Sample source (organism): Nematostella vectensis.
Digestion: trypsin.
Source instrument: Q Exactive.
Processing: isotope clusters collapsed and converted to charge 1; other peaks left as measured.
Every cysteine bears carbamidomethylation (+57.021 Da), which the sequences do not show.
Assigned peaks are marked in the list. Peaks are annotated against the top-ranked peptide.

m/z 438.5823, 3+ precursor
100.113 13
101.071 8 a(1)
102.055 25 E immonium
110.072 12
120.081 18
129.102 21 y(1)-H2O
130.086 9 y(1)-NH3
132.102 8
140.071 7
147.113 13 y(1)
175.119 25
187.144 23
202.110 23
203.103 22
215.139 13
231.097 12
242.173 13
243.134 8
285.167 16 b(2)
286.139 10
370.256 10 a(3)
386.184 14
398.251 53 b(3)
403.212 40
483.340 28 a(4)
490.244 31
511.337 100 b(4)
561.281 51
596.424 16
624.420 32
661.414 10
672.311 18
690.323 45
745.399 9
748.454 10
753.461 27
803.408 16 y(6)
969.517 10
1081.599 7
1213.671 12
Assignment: QRLLNWLENK (0.90)
Modifications: none
Molecular formula: C59H96N18O16
Mass error: -0.1 ppm
Intensity explained: 36%